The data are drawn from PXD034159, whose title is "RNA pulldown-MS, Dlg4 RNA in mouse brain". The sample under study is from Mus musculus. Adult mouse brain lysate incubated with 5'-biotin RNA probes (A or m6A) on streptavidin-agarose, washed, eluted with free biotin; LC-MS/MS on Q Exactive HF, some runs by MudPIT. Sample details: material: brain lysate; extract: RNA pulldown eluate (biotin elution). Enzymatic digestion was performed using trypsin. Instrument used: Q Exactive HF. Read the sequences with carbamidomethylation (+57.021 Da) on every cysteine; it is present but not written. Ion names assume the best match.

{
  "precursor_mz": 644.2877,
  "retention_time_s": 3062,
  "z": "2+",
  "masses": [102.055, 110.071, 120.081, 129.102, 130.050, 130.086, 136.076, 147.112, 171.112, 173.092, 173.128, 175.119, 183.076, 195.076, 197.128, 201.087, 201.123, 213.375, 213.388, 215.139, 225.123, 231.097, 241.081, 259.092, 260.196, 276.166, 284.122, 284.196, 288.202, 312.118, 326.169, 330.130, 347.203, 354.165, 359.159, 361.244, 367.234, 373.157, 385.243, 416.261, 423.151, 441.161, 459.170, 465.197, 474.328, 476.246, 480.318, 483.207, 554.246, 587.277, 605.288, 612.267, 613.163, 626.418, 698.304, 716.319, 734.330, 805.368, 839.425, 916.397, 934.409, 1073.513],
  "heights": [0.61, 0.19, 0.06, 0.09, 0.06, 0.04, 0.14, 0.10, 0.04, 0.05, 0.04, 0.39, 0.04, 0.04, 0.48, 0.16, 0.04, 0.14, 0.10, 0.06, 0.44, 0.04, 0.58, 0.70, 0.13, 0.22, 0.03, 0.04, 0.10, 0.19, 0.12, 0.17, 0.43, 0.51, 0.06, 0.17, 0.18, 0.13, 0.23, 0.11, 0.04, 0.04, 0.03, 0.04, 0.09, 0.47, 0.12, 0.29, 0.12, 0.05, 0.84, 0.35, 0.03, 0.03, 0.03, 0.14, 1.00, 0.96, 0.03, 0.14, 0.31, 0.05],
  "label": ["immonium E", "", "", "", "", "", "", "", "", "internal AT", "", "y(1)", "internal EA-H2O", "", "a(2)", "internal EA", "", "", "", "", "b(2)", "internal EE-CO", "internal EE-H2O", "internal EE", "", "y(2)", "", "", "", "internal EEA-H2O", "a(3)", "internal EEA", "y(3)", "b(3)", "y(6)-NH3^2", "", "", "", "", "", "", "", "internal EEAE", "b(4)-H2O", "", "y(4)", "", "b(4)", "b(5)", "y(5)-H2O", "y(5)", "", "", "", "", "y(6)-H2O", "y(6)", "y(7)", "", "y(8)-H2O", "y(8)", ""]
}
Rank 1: (pyro)-QLEEAEEEATR
Estimated probability: 99%
Chemical formula: C52H82N14O24
Intensity explained: 76%
Bond coverage: 9 of 10
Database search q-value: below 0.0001
Neutral mass: 1286.561 Da
Order taken from the database: Q1-L2